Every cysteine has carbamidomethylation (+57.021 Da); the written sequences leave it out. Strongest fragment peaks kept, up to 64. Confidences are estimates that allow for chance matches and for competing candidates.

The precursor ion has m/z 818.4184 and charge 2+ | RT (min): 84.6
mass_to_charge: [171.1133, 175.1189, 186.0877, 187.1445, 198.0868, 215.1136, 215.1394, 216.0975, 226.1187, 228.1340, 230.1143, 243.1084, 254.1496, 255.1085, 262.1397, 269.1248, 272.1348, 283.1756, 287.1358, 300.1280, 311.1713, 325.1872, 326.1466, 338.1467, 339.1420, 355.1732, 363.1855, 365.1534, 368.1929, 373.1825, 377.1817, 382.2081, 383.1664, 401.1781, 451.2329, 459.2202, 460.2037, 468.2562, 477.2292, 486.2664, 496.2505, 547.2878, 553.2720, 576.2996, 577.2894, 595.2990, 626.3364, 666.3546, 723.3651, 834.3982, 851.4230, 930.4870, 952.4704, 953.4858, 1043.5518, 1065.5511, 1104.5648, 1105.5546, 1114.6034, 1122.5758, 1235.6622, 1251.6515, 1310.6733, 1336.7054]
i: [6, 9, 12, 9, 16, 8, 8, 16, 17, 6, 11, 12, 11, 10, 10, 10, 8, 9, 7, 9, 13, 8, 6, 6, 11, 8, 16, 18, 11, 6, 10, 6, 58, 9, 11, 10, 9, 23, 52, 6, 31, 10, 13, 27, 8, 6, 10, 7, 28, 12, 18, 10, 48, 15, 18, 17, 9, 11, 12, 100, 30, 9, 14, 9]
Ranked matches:
1. GGAGGTIGLTQFVNTDK, 99%
PTMs: none; Elemental formula: C70H114N20O25; Monoisotopic mass: 1634.8264 Da; Mass error: -2.5 ppm; Backbone bonds with an ion: 13 of 16; Protein match: Periplasmic tricarboxylate binding receptor (TctC) (tctC, Q1LHF5); Position in protein: 71-87; Taxon: Cupriavidus metallidurans
Explained peaks: 171.1133 -> IG internal, 186.0877 -> b3, 187.1445 -> TI-CO internal, 198.0868 -> NT-H2O internal, 215.1136 -> a4, 215.1394 -> TI internal, 216.0975 -> NT internal, 230.1143 -> TQ internal, 243.1084 -> b4, 262.1397 -> y2, 272.1348 -> a5, 287.1358 -> AGGT internal, 300.1280 -> b5, 363.1855 -> y3, 373.1825 -> a6, 377.1817 -> TQF internal, 383.1664 -> b6-H2O, 401.1781 -> b6, 459.2202 -> y4-H2O, 460.2037 -> y4-NH3, 477.2292 -> y4, 496.2505 -> b7-H2O, 553.2720 -> b8-H2O, 576.2996 -> y5, 666.3546 -> b9-H2O, 723.3651 -> y6, 834.3982 -> y7-NH3, 851.4230 -> y7, 952.4704 -> y8, 1065.5511 -> y9, 1104.5648 -> y10-H2O, 1105.5546 -> y10-NH3, 1122.5758 -> y10, 1235.6622 -> y11, 1336.7054 -> y12

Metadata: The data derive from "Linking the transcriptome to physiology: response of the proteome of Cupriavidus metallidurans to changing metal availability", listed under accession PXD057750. The sample was taken from Cupriavidus metallidurans CH34. Conditions of this sample: medium: Tris-buffered mineral salt medium with sodium gluconate. Enzyme: trypsin. Instrument: Orbitrap Exploris 480 (fragmentation by HCD).